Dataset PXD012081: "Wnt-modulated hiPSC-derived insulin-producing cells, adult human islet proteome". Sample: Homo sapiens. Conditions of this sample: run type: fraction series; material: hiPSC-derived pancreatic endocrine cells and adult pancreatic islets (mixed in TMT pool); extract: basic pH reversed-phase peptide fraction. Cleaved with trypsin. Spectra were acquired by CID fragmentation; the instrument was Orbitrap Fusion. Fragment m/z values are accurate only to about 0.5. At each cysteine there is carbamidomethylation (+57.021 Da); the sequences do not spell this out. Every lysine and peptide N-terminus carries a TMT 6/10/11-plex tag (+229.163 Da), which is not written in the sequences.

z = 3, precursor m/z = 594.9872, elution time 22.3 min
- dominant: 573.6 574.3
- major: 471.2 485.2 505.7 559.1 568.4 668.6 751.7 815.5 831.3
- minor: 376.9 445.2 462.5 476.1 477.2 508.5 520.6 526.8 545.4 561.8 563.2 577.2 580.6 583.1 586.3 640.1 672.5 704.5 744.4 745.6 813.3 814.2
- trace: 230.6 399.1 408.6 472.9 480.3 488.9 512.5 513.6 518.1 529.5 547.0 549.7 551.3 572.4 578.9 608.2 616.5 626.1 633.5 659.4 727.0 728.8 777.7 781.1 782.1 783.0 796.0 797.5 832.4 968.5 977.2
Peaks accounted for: 668.6 (y3 +YEK) | 815.5 (y4 +M[+15.9949]) | 727.0 (y10²⁺) | 545.4 (b3 +TLT) | 616.5 (b4 +A) | 744.4 (b5 +Q) | 831.3 (b6 +S) | 968.5 (b7 +H) | 640.1 (b9²⁺ +M[+15.9949]Y) | 704.5 (b10²⁺ +E) | 797.5 (y4-H2O) | 476.1 (b7-H2O²⁺) | 485.2 (b7²⁺ or y10³⁺) | 832.4 (b6 M+1)
Possible identities:
#1 TLTAQSHM[+15.9949]YEK 99%
Formula: C72[13C]8H129N17[15N]2O24S | Explained intensity: 25% | Bonds covered: 9 of 10 | Organism: Homo sapiens | Residues the ladder does not order: L2-T3